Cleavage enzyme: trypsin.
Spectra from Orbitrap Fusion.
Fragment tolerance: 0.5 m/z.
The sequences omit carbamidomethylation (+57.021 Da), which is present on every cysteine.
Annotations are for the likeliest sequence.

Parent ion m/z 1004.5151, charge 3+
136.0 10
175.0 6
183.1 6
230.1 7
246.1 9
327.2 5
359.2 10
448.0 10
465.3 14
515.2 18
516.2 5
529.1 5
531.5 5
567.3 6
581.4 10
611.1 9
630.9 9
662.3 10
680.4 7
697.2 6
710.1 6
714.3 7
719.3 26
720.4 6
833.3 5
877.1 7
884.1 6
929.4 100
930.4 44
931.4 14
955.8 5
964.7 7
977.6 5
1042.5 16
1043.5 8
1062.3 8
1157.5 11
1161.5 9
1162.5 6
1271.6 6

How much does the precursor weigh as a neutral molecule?
3010.523 Da, where the mass equals 3 times (m/z − 1.00728).

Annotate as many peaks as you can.
- 175.0: y1
- 246.1: y2
- 359.2: y3
- 515.2: y5
- 662.3: y6
- 719.3: y7
- 929.4: y9
- 465.3: y9^2+
- 1042.5: y10
- 1157.5: y11
- 1271.6: y12
- 529.1: b5
- 714.3: b7
- 1062.3: b10
- 1161.5: b11
- 581.4: b11^2+
- 630.9: b12^2+
- 680.4: b13^2+
- 697.2: b7-NH3
- 136.0: Imm-Y
- 516.2: y5 isotope
- 720.4: y7 isotope
- 930.4: y9 isotope
- 1043.5: y10 isotope
- 1162.5: b11 isotope

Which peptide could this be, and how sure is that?
ITENAGQYQGVVVYSMNDLPLGFGVLAR
Probability correct: 99%

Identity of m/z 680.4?
m/z: 680.4 | Ion: b13^2+ | Description: the first 13 residues (ITENAGQYQGVVV), charge 2+

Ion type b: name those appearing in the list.
b5, b7, b10, b11, b12 and b13.

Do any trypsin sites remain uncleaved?
Missed cleavages: none.

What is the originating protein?
60S ribosome subunit biogenesis protein NIP7 homolog (anon-WO0118547.410, Q9VC28, Drosophila melanogaster), residues 121 to 148.